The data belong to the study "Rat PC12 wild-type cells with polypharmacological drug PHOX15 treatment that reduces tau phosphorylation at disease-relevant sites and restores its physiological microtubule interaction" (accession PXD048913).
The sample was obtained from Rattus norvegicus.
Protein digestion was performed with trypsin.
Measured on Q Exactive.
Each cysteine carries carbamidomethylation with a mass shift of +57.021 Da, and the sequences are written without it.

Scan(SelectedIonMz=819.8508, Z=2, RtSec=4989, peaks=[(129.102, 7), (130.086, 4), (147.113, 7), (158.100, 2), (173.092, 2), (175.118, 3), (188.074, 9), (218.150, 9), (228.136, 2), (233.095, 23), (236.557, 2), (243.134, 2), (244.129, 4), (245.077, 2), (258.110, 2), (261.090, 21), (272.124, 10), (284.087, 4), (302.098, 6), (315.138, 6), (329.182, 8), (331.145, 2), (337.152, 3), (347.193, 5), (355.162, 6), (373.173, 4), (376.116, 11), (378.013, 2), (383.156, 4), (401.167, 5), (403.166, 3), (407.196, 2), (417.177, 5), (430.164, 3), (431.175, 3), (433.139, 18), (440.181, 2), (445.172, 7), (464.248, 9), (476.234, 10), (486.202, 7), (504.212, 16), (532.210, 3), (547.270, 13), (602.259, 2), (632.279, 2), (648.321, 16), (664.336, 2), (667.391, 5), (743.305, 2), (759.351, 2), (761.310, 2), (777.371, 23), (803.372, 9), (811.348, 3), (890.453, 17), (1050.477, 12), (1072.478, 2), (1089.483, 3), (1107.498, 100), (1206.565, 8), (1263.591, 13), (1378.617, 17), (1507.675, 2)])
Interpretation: MEDGVGCLETAEEAK (99%)
Explained intensity: 79%
Bond coverage: 14 of 14
Residues the ladder does not order: none
Annotation: 129.102: y1-H2O; 130.086: y1-NH3; 147.113: y1; 173.092: int. TA; 218.150: y2; 233.095: a2; 243.134: int. LE; 245.077: int. ED; 261.090: b2; 272.124: int. DGV; 284.087: int. EDG-H2O; 302.098: int. EDG; 329.182: y3-H2O; 331.145: int. GCL; 347.193: y3; 376.116: b3; 401.167: int. EDGV; 403.166: int. CLE; 431.175: int. ETAE; 433.139: b4; 476.234: y4; 504.212: a5; 532.210: b5; 547.270: y5; 648.321: y6; 759.351: y7-H2O; 777.371: y7; 811.348: precursor-NH3²⁺; 890.453: y8; 1050.477: y9; 1089.483: y10-H2O; 1107.498: y10; 1206.565: y11; 1263.591: y12; 1378.617: y13; 1507.675: y14